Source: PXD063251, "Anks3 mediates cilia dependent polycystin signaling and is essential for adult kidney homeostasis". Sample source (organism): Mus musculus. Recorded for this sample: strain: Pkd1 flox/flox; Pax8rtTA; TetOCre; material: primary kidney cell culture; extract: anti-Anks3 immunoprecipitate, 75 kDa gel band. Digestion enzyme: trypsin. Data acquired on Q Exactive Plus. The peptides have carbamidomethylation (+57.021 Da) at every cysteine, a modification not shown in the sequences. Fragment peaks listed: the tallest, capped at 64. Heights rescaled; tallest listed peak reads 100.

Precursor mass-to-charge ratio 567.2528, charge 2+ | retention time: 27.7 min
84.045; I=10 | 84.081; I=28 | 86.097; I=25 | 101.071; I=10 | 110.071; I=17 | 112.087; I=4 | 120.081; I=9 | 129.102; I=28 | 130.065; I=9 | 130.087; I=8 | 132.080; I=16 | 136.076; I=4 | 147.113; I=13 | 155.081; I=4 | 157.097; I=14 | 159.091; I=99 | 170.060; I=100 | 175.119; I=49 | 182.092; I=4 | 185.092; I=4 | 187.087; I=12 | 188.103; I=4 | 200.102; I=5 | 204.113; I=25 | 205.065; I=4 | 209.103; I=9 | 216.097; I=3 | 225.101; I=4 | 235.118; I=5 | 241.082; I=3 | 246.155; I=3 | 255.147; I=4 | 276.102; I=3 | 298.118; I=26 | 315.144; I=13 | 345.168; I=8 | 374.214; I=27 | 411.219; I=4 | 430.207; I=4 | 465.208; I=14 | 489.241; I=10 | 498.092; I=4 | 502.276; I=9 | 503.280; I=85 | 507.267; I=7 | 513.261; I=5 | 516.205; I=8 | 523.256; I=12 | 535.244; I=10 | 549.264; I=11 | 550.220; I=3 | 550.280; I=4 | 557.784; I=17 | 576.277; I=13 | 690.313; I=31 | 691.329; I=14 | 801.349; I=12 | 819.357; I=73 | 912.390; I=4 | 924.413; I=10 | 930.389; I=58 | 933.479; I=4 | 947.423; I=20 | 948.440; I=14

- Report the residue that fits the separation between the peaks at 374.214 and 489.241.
  Spacing 115.027 -> aspartate (D), residue mass 115.027.

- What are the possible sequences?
  WQENSDQAR (99%)

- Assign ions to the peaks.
  175.119 y1 | 246.155 y2 | 374.214 y3 | 489.241 y4 | 576.277 y5 | 690.313 y6 | 819.357 y7 | 947.423 y8 | 315.144 b2 | 801.349 y7-H2O | 930.389 y8-NH3 | 465.208 y8-H2O^2 | 298.118 b2-NH3 | 200.102 internal QA | 84.045 imm(E-H2O) | 101.071 imm(Q) | 112.087 imm(R-NH3) | 159.091 imm(W)

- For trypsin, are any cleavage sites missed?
  Missed cleavages: none.

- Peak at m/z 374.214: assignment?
  m/z 374.214 corresponds to y3, i.e. the last 3 residues (QAR), charge 1+.

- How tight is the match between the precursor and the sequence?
  Computed m/z 567.2522, giving +1.1 ppm error.

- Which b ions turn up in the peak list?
  b2.